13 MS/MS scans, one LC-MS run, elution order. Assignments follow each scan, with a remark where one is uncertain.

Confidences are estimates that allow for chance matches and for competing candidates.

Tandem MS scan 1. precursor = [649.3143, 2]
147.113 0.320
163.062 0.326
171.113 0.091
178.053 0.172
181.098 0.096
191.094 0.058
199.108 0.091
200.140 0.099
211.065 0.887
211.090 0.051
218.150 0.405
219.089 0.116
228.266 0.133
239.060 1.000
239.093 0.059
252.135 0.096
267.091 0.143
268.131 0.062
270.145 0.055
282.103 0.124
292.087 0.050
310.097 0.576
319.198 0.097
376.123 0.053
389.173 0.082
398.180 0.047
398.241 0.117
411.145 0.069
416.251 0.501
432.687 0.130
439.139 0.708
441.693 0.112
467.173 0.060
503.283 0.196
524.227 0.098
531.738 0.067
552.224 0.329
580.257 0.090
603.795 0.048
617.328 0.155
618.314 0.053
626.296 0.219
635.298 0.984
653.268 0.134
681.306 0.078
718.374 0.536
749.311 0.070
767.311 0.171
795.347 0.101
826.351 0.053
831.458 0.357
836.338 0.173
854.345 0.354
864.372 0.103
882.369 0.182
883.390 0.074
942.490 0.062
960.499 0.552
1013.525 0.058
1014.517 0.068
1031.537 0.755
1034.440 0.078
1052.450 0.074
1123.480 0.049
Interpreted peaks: nothing assigned
Sequence: not identified

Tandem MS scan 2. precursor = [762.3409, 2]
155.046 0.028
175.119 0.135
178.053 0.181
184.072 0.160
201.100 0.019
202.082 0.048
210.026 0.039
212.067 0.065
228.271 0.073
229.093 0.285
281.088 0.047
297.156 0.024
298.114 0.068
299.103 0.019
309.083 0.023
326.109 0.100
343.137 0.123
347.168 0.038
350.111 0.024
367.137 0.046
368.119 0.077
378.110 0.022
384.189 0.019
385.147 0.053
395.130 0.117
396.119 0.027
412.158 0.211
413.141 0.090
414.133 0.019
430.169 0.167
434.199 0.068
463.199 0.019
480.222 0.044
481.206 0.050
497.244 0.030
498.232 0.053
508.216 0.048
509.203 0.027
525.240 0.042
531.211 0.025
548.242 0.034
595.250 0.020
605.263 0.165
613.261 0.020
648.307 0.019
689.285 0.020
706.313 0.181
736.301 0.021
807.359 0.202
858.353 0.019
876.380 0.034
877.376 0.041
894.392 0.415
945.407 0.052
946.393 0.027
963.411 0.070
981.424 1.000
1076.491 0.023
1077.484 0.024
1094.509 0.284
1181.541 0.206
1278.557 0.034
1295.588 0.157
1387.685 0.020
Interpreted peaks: {"175.12": "y(1)", "347.17": "y(3)", "434.20": "y(4)", "548.24": "y(5)", "605.26": "y(6)", "706.31": "y(7)", "807.36": "y(8)", "894.39": "y(9)", "981.42": "y(10)", "1094.51": "y(11)", "1181.54": "y(12)", "1295.59": "y(13)", "229.09": "b(2)", "343.14": "b(3)", "430.17": "b(4)", "531.21": "y(5)-17", "689.29": "y(7)-17", "876.38": "y(9)-18", "963.41": "y(10)-18", "1076.49": "y(11)-18", "1077.48": "y(11)-17", "1278.56": "y(13)-17", "212.07": "b(2)-17", "326.11": "b(3)-17", "412.16": "b(4)-18", "413.14": "b(4)-17", "525.24": "b(5)-18", "613.26": "b(6)-17", "201.10": "a(2)", "184.07": "internal NS-18", "202.08": "internal NS"}
Sequence: (cam)-GNNSLSSTTGNSGDR
Probability: 0.65
Could also be: none

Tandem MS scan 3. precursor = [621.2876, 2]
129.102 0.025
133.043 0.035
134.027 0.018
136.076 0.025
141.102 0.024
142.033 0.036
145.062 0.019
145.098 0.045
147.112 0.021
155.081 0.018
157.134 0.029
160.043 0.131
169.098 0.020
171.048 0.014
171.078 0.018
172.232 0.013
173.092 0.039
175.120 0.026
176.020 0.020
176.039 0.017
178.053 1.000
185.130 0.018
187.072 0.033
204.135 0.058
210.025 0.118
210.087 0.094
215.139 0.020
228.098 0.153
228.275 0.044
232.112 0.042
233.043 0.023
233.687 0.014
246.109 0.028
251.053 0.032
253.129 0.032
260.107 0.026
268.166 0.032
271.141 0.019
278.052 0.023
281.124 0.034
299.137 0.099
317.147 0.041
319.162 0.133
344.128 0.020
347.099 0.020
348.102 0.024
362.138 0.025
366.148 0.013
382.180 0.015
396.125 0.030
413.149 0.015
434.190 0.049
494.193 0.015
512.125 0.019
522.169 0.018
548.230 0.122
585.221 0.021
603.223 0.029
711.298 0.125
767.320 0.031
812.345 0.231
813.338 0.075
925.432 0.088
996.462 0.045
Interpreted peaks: {"147.11": "y(1)", "319.16": "y(2)", "434.19": "y(3)", "548.23": "y(4)", "711.30": "y(5)", "812.35": "y(6)", "925.43": "y(7)", "996.46": "y(8)", "145.06": "b(2)", "246.11": "b(3)", "317.15": "b(4)", "129.10": "y(1)-18", "228.10": "b(3)-18", "299.14": "b(4)-18", "494.19": "internal TYND", "136.08": "immonium Y"}
Sequence: GSTALTYNDD(cam)K
Probability: 0.70
Could also be: none

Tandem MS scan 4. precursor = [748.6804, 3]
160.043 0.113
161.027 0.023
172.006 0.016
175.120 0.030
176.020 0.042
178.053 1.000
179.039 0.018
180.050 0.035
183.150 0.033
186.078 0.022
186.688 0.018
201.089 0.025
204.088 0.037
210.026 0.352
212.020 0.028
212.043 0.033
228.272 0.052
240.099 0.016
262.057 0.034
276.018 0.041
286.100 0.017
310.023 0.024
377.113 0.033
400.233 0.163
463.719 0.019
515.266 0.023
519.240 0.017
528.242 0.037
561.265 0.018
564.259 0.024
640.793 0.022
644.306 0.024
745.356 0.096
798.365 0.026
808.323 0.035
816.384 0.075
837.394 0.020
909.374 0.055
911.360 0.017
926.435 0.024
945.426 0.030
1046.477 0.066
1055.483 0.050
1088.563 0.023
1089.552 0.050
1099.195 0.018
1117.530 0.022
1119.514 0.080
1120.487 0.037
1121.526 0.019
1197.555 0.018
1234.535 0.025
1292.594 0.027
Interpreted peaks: {"175.12": "y(1)", "400.23": "y(3)", "515.27": "y(4)", "644.31": "y(5)", "745.36": "y(6)", "816.38": "y(7)", "945.43": "y(8)", "1046.48": "y(9)", "1117.53": "y(10)", "926.44": "b(8)", "463.72": "b(8)(2+)", "1055.48": "b(9)", "528.24": "b(9)(2+)", "1197.56": "b(11)", "798.37": "y(7)-18", "240.10": "b(2)-18", "837.39": "b(7)-18", "519.24": "b(9)-18(2+)", "640.79": "b(12)-18(2+)"}
Sequence: EQQREPSAEAATEATEDPQR picked at isotope +1
Probability: 0.99
Could also be: none

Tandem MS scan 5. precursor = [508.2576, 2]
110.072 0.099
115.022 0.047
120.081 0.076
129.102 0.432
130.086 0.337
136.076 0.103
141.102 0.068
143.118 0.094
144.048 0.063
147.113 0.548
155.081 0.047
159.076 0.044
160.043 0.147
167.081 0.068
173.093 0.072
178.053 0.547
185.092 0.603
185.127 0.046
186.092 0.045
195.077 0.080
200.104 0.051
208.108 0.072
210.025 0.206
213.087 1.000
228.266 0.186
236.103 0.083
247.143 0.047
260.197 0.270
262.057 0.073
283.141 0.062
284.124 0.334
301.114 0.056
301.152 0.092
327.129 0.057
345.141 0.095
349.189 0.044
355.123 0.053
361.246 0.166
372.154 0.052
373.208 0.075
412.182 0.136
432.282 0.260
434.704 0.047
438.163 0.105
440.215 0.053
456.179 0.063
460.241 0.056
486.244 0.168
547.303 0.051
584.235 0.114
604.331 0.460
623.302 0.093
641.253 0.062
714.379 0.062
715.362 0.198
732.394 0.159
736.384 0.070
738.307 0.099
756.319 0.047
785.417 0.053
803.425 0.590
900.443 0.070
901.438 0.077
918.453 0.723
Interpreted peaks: {"147.11": "y(1)", "260.20": "y(2)", "361.25": "y(3)", "432.28": "y(4)", "547.30": "y(5)", "604.33": "y(6)", "732.39": "y(7)", "803.43": "y(8)", "918.45": "y(9)", "213.09": "b(2)", "284.12": "b(3)", "412.18": "b(4)", "584.24": "b(6)", "756.32": "b(8)", "129.10": "y(1)-18", "130.09": "y(1)-17", "714.38": "y(7)-18", "715.36": "y(7)-17", "785.42": "y(8)-18", "900.44": "y(9)-18", "195.08": "b(2)-18", "738.31": "b(8)-18", "185.09": "a(2)", "155.08": "internal AT-18", "173.09": "internal AT", "200.10": "internal AQ", "301.11": "internal QGD", "345.14": "internal GDAT", "372.15": "internal DAQG"}
Sequence: PDAQGDATLK
Probability: 0.99
Could also be: none

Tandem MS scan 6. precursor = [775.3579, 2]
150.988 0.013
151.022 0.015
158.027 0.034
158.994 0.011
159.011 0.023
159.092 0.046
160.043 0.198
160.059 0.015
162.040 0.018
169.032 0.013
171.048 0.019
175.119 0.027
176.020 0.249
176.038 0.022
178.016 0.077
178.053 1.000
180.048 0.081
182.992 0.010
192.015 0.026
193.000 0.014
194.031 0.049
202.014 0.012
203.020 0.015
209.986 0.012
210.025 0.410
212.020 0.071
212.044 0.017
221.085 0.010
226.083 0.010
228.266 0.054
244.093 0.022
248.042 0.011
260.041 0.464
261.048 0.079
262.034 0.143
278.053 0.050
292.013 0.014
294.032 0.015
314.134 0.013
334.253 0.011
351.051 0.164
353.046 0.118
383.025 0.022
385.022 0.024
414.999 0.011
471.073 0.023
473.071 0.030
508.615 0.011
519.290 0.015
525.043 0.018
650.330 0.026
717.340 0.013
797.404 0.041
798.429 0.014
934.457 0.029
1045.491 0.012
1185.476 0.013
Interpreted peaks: {"175.12": "y(1)", "519.29": "y(5)", "650.33": "y(6)", "797.40": "y(7)", "934.46": "y(8)", "1045.49": "y(9)-17", "1185.48": "b(10)-17", "159.09": "immonium W"}
Sequence: GEWNQHFMATATR picked at isotope +1
Probability: 0.75
Could also be: none

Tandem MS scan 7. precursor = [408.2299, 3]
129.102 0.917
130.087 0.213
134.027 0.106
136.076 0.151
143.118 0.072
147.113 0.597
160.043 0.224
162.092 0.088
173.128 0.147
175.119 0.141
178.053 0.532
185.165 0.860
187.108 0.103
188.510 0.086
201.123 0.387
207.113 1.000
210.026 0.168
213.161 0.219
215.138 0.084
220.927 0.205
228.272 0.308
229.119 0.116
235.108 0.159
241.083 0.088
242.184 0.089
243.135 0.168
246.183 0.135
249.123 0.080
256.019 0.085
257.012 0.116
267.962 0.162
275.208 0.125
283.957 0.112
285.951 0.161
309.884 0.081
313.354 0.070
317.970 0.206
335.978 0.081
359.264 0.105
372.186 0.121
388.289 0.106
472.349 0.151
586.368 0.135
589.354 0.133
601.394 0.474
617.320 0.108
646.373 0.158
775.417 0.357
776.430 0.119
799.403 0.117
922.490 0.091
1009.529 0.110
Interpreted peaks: {"147.11": "y(1)", "275.21": "y(2)", "388.29": "y(3)", "646.37": "y(5)", "775.42": "y(6)", "922.49": "y(7)", "1009.53": "y(8)", "213.16": "b(2)", "129.10": "y(1)-18", "130.09": "y(1)-17", "185.17": "a(2)"}
Sequence: LVSFEEELKK picked at isotope +1
Probability: 0.99
Could also be: none

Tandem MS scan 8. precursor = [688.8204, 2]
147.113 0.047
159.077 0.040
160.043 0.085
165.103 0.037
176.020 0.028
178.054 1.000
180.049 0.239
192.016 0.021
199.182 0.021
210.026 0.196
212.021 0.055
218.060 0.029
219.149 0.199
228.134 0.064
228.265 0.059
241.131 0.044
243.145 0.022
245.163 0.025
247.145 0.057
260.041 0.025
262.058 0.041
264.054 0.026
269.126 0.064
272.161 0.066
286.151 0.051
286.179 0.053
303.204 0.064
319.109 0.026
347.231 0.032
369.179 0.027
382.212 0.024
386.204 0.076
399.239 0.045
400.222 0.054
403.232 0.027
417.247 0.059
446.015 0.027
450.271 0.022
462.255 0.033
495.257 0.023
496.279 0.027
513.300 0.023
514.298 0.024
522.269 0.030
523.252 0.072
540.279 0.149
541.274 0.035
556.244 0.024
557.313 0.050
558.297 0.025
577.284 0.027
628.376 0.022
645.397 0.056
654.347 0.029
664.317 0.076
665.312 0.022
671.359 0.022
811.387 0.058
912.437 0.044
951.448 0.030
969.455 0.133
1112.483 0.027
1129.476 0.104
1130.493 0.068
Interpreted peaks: {"147.11": "y(1)", "347.23": "y(3)", "462.26": "y(4)", "577.28": "y(5)", "664.32": "y(6)", "811.39": "y(7)", "912.44": "y(8)", "969.46": "y(9)", "1129.48": "y(10)", "247.15": "b(2)", "951.45": "y(9)-18", "556.24": "y(10)-18(2+)", "219.15": "a(2)", "319.11": "internal C(cam)GT"}
Sequence: VFC(cam)GTFSDDTVK picked at isotope +1
Probability: 0.90
Could also be: none

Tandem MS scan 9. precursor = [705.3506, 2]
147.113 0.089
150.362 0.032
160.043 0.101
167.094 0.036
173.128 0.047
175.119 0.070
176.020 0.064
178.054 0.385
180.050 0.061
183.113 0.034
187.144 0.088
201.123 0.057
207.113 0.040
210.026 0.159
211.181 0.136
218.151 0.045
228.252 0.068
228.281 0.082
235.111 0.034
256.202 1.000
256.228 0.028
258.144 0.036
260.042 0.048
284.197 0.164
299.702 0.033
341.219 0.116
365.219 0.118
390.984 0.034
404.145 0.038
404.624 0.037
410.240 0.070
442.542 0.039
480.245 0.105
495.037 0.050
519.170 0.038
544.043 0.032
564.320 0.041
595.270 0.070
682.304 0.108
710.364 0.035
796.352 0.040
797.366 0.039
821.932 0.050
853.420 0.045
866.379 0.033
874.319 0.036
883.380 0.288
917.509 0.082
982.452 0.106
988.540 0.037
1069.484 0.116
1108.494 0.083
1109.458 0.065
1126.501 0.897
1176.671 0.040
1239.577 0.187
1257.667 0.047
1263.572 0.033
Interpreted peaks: {"147.11": "y(1)", "218.15": "y(2)", "365.22": "y(3)", "480.25": "y(4)", "595.27": "y(5)", "682.30": "y(6)", "796.35": "y(7)", "883.38": "y(8)", "982.45": "y(9)", "1069.48": "y(10)", "1126.50": "y(11)", "1239.58": "y(12)", "284.20": "b(2)", "341.22": "b(3)", "1263.57": "b(12)", "201.12": "y(2)-17", "1108.49": "y(11)-18", "1109.46": "y(11)-17", "410.24": "b(4)-18", "256.20": "a(2)", "258.14": "internal IGS"}
Sequence: (cam)-IIGSVSNSDDFAK
Probability: 0.70
Could also be: none

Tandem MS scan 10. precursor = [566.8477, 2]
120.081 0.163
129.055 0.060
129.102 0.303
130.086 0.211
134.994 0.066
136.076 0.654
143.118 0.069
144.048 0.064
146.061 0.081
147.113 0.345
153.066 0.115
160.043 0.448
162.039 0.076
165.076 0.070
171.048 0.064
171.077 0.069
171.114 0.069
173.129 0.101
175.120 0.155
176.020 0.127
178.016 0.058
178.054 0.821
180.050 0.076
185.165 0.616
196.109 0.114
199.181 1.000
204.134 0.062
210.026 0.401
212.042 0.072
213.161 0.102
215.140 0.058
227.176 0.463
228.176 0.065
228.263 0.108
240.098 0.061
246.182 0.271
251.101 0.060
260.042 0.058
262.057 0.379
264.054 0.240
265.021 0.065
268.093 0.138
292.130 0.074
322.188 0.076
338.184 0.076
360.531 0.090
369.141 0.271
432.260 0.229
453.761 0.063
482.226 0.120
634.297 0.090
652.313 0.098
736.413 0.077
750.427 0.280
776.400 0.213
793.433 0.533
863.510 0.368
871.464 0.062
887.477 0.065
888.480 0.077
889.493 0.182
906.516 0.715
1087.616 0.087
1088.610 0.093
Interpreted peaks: {"175.12": "y(1)", "338.18": "y(2)", "736.41": "y(5)", "793.43": "y(6)", "906.52": "y(7)", "453.76": "y(7)(2+)", "227.18": "b(2)", "776.40": "y(6)-17", "889.49": "y(7)-17", "199.18": "a(2)", "136.08": "immonium Y"}
Sequence: IIIGQK(carb)VYR
Probability: 0.90
Could also be: none

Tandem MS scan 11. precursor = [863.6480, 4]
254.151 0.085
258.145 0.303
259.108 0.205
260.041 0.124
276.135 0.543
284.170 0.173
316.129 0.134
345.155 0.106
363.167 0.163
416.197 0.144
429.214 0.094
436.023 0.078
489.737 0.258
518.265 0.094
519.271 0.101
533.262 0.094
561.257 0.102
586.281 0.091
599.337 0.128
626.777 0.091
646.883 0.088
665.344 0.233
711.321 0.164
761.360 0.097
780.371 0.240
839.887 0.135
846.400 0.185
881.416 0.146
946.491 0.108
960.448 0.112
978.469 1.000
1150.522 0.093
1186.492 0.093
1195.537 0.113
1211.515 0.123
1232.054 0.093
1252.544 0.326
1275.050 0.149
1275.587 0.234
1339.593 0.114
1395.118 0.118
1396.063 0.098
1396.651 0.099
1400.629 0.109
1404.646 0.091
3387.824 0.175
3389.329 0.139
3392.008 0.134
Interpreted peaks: {"284.17": "y(2)", "518.27": "y(4)", "665.34": "y(5)", "780.37": "y(6)", "881.42": "y(7)", "978.47": "y(8)", "489.74": "y(8)(2+)", "1195.54": "y(10)", "1252.54": "y(11)", "626.78": "y(11)(2+)", "1275.05": "y(23)(2+)", "1339.59": "y(24)(2+)", "276.14": "b(2)", "363.17": "b(3)", "533.26": "b(5)", "960.45": "y(8)-18", "1150.52": "y(20)-18(2+)", "1395.12": "y(25)-17(2+)", "259.11": "b(2)-17", "345.16": "b(3)-18", "416.20": "b(4)-18", "258.15": "internal SAV"}
Sequence: FQSAVIQESGSTTHHEVDVFGGC(cam)PTDFSFHK
Probability: 0.90
Could also be: none

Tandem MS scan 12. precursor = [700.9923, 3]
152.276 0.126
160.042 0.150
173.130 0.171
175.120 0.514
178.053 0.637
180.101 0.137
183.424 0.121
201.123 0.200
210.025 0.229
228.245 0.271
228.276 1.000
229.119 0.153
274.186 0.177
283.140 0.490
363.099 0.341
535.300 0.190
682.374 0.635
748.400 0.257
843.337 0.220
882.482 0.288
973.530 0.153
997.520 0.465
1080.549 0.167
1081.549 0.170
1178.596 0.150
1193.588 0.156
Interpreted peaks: {"175.12": "y(1)", "274.19": "y(2)", "535.30": "y(4)", "682.37": "y(5)", "882.48": "y(7)", "997.52": "y(8)", "363.10": "b(3)", "843.34": "b(8)", "1080.55": "y(9)-64", "283.14": "internal PAN", "1081.55": "y(9)-64 M+1"}
Sequence: C(cam)SDPTPANIM(ox)DSIFNFVR picked at isotope +1
Probability: 0.90
Could also be: none

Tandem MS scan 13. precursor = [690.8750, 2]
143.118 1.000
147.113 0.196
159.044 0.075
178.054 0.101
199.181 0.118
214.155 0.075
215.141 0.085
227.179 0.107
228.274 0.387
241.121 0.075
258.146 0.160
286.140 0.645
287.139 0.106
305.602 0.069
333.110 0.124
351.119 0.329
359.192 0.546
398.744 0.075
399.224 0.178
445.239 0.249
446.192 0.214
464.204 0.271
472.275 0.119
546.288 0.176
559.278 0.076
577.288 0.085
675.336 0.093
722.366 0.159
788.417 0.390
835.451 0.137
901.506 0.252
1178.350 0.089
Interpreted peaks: {"147.11": "y(1)", "359.19": "y(3)", "472.28": "y(4)", "722.37": "y(6)", "835.45": "y(7)", "286.14": "b(2)", "399.22": "b(3)", "546.29": "b(4)", "143.12": "a(1)", "258.15": "a(2)"}
Sequence: (cam)-LDIFLSYLPDK
Probability: 0.70
Could also be: none

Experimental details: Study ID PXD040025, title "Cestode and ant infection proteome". Taxon: Temnothorax nylanderi. Proteins were digested with trypsin. Fragmentation was carried out by HCD, with Q Exactive HF as the instrument.